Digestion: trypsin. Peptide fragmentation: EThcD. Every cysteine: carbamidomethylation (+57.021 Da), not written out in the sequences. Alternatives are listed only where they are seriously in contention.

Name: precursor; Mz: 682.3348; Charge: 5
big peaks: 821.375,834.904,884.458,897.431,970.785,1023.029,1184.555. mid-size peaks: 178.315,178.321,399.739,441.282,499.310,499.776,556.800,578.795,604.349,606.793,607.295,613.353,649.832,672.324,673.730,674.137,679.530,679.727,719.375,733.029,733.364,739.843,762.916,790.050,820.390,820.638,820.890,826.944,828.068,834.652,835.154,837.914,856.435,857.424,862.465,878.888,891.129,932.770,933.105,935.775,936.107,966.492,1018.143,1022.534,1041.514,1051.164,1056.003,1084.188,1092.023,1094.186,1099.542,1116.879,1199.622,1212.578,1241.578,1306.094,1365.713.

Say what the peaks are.
z4 at 499.31, z5 +N at 613.35, z7(2+) +KG at 399.74, z10(2+) +DNE at 578.80, z12(2+) +AA at 649.83, z14(2+) +LI at 762.92, z15(2+) +Q at 826.94, z16(2+) +D at 884.46, z19(3+) +EHY at 733.03, z24(3+) at 897.43, z25(3+) +D at 935.78, c5 at 604.35, c6 +D at 719.38, c7 +H at 856.44, c9 +AN at 1041.51, c11 +NG at 1212.58, c11(2+) at 606.79, c13(2+) +EH at 739.84, c14(2+) +Y at 821.38, c15(2+) +D at 878.89, c18(2+) +QLI at 1056.00, c21(2+) +AAD at 1184.56, c22(2+) +N at 1241.58, c23(2+) +E at 1306.09, c25(3+) +KG at 932.77, c26(3+) +N at 970.79, c28(3+) +QI at 1051.16, c29(3+) +V at 1084.19, c11(2+)+i at 607.30, z19(3+)+i at 733.36, c25(3+)+i at 933.11, z25(3+)+i at 936.11

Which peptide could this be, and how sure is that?
IQVM[Oxidation]VDHANNGEHYDQLIAADNEKGNQIVR
ID confidence: very strong, 99%
Other contenders: none close

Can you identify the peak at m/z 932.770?
The signal at m/z 932.770 is annotated c25(3+): the first 25 residues (IQVMVDHANNGEHYDQLIAADNEKG), charge 3+.

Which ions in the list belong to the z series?
z4, z5, z7, z10, z12, z14, z15, z16, z19, z24 and z25.

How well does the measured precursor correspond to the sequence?
The error is +1.5 ppm, given a calculated m/z of 682.3338.

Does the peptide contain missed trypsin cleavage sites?
1 in total, after K24.